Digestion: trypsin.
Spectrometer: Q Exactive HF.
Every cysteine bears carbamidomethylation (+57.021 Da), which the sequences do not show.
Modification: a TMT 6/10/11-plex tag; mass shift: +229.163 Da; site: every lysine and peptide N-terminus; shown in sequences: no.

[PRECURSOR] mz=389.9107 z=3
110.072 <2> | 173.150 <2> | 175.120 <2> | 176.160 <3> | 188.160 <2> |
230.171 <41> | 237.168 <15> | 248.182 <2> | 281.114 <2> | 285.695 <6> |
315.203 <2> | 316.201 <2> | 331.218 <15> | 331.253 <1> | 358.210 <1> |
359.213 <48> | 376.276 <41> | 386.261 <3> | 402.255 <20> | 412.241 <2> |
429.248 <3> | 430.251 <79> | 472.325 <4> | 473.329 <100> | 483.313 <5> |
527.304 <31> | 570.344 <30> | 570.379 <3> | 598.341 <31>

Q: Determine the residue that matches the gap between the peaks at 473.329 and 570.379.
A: The peaks are 97.050 apart, matching proline (P) with residue mass 97.053.

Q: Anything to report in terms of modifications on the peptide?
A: No modification to report.

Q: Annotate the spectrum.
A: 376.276 = y1, 473.329 = y2, 237.168 = y2²⁺, 570.379 = y3, 285.695 = y3²⁺, 359.213 = b1, 430.251 = b2, 527.304 = b3, 598.341 = b4, 412.241 = b2-H2O, 331.218 = a1, 402.255 = a2, 570.344 = a4, 230.171 = whole tag

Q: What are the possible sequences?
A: EAPAPPK
Estimated confidence: very strong, 99%